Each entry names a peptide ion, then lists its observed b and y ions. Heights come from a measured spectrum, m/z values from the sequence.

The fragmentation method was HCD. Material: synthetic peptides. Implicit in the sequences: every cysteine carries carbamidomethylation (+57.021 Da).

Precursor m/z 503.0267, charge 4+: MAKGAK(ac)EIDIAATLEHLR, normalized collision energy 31
175.119 (180) "y(1)+"
203.085 (110) "b(2)+"
230.123 (30) "b(5)++"
277.656 (30) "y(4)++"
288.203 (120) "y(2)+"
315.176 (240) "b(6)++"
334.198 (90) "y(5)++"
379.697 (200) "b(7)++"
384.722 (350) "y(6)++"
420.240 (480) "y(7)++"
425.262 (460) "y(3)+"
455.759 (710) "y(8)++"
459.238 (140) "b(5)+"
493.752 (160) "b(9)++"
512.301 (230) "y(9)++"
554.305 (760) "y(4)+"
569.814 (440) "y(10)++"
603.007 (50) "y(16)+++"
626.356 (150) "y(11)++"
626.686 (80) "y(17)+++"
629.344 (320) "b(6)+"
667.389 (660) "y(5)+"
690.878 (40) "y(12)++"
758.387 (810) "b(7)+"
768.436 (1000) "y(6)+"
839.473 (1000) "y(7)+"
839.960 (40) "y(15)++"
871.471 (50) "b(8)+"
910.510 (930) "y(8)+"
986.498 (180) "b(9)+"
1023.595 (40) "y(9)+"
1138.621 (110) "y(10)+"

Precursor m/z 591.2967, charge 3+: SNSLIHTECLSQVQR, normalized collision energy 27
175.119 (100) "y(1)+"
202.082 (460) "b(2)+"
265.656 (20) "y(4)++"
289.114 (110) "b(3)+"
303.178 (150) "y(2)+"
309.172 (90) "y(5)++"
365.714 (20) "y(6)++"
402.198 (20) "b(4)+"
402.246 (280) "y(3)+"
441.719 (30) "b(8)++"
445.729 (30) "y(7)++"
521.735 (50) "b(9)++"
530.305 (340) "y(4)+"
560.774 (20) "y(9)++"
578.277 (40) "b(10)++"
617.337 (820) "y(5)+"
621.793 (50) "b(11)++"
629.304 (340) "y(10)++"
652.341 (20) "b(6)+"
685.846 (280) "y(11)++"
730.421 (160) "y(6)+"
742.388 (250) "y(12)++"
753.389 (20) "b(7)+"
785.904 (1000) "y(13)++"
842.925 (60) "y(14)++"
882.432 (40) "b(8)+"
890.451 (110) "y(7)+"
1019.494 (50) "y(8)+"
1042.462 (80) "b(9)+"
1120.542 (100) "y(9)+"
1155.546 (30) "b(10)+"
1242.578 (10) "b(11)+"
1257.600 (20) "y(10)+"

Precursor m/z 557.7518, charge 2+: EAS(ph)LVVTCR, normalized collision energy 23
175.119 (30) "y(1)+"
201.087 (40) "b(2)+"
335.150 (70) "y(2)+"
368.085 (20) "b(3)+"
436.197 (480) "y(3)+"
481.169 (10) "b(4)+"
493.230 (10) "y(8)++"
535.266 (1000) "y(4)+"
580.238 (50) "b(5)+"
634.334 (380) "y(5)+"
679.306 (10) "b(6)+"
747.418 (50) "y(6)+"
914.417 (70) "y(7)+"

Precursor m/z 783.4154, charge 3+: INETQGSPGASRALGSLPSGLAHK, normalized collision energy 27
147.113 (30) "y(1)+"
228.134 (400) "b(2)+"
284.172 (80) "y(2)+"
355.209 (70) "y(3)+"
357.177 (270) "b(3)+"
458.225 (120) "b(4)+"
525.314 (30) "y(5)+"
586.283 (70) "b(5)+"
612.346 (20) "y(6)+"
643.305 (20) "b(6)+"
691.855 (10) "b(14)++"
697.399 (50) "y(14)++"
709.399 (330) "y(7)+"
730.337 (50) "b(7)+"
732.918 (20) "y(15)++"
761.428 (50) "y(16)++"
763.882 (10) "b(16)++"
809.955 (1000) "y(17)++"
820.424 (20) "b(17)++"
822.483 (30) "y(8)+"
853.471 (220) "y(18)++"
881.982 (880) "y(19)++"
909.515 (20) "y(9)+"
946.011 (510) "y(20)++"
955.448 (10) "b(10)+"
966.537 (90) "y(10)+"
996.535 (650) "y(21)++"
997.519 (340) "b(21)++"
1061.056 (400) "y(22)++"
1079.621 (10) "y(11)+"
1101.567 (20) "b(23)++"
1118.078 (130) "y(23)++"
1150.658 (10) "y(12)+"

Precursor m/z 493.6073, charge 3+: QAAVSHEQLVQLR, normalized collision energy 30
175.119 (160) "y(1)+"
200.103 (50) "b(2)+"
258.169 (30) "y(4)++"
288.203 (110) "y(2)+"
416.262 (540) "y(3)+"
511.791 (430) "y(8)++"
515.330 (610) "y(4)+"
555.307 (1000) "y(9)++"
604.841 (400) "y(10)++"
628.414 (430) "y(5)+"
640.359 (630) "y(11)++"
675.878 (170) "y(12)++"
723.342 (80) "b(7)+"
756.473 (520) "y(6)+"
885.515 (500) "y(7)+"
1022.574 (30) "y(8)+"
1109.606 (60) "y(9)+"

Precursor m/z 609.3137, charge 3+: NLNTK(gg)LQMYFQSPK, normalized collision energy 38
147.113 (410) "y(1)+"
228.134 (510) "b(2)+"
244.166 (1000) "y(2)+"
331.198 (850) "y(3)+"
342.177 (60) "b(3)+"
443.225 (130) "b(4)+"
459.256 (260) "y(4)+"
606.325 (770) "y(5)+"
685.363 (60) "b(5)+"
769.388 (770) "y(6)+"
900.428 (640) "y(7)+"
1028.487 (360) "y(8)+"
1141.571 (330) "y(9)+"